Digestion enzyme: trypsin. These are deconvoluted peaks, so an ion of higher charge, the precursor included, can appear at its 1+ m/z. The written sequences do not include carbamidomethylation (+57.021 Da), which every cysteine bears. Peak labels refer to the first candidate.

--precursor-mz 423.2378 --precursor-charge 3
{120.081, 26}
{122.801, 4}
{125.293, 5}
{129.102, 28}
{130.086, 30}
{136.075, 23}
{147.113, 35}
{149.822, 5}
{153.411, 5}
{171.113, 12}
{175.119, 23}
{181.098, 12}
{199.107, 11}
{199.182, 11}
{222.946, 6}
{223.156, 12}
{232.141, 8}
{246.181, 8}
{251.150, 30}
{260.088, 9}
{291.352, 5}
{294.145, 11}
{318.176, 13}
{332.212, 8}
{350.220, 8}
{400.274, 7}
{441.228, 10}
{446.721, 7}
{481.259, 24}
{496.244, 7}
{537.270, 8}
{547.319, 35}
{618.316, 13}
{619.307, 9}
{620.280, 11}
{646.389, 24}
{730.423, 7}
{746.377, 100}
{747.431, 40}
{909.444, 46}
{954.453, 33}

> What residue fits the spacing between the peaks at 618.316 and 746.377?
Spacing 128.061 -> glutamine (Q), residue mass 128.059.

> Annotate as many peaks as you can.
147.11: y1
246.18: y2
251.15: b2
350.22: b3
481.26: b4
618.32: b5
746.38: b6
909.44: b7
129.10: y1-H2O
130.09: y1-NH3
332.21: b3-H2O
223.16: a2
136.08: Imm-Y

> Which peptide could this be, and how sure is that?
- HLVMHQYIVK (99%)

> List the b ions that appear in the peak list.
b2, b3, b4, b5, b6 and b7.

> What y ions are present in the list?
y1 and y2.

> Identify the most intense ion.
The peak at m/z 746.377 is assigned to b6, which represents the first 6 residues (HLVMHQ), charge 1+.